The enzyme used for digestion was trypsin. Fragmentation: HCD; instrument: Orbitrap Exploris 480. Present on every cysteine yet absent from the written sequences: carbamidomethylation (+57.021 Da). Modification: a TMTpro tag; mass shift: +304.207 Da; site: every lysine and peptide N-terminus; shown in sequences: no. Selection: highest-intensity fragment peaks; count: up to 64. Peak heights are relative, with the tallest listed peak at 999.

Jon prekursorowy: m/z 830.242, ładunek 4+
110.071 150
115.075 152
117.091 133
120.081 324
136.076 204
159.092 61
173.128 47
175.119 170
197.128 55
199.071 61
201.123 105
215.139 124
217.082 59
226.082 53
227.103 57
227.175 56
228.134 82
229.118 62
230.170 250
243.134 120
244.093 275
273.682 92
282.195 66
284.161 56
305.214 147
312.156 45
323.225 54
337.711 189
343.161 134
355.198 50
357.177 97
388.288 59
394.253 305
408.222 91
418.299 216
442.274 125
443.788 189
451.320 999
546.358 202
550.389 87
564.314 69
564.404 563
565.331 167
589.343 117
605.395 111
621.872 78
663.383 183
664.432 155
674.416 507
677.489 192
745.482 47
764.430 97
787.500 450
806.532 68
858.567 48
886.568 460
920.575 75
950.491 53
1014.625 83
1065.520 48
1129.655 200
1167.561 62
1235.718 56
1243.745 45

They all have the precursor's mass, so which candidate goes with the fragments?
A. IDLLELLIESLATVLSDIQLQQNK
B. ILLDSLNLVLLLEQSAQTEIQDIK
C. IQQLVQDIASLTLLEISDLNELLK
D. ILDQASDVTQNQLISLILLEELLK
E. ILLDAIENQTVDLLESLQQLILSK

Which one? C, IQQLVQDIASLTLLEISDLNELLK. Tally of matched b and y ions: 2 for A, 4 for B, 13 for C, 5 for D and 2 for E.

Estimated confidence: 99%
Fragment ions:
173.128	int. SL-CO
197.128	int. LT-H2O
201.123	int. SL
215.139	int. LT
227.175	int. LL
228.134	int. VQ
229.118	int. DI
243.134	int. LE
244.093	int. QD
305.214	whole tag
343.161	int. VQD
357.177	int. QDI
418.299	b1
451.320	y1
546.358	b2
564.404	y2
674.416	b3
677.489	y3
787.500	b4
806.532	y4
886.568	b5
920.575	y5
1014.625	b6
1129.655	b7
1235.718	y8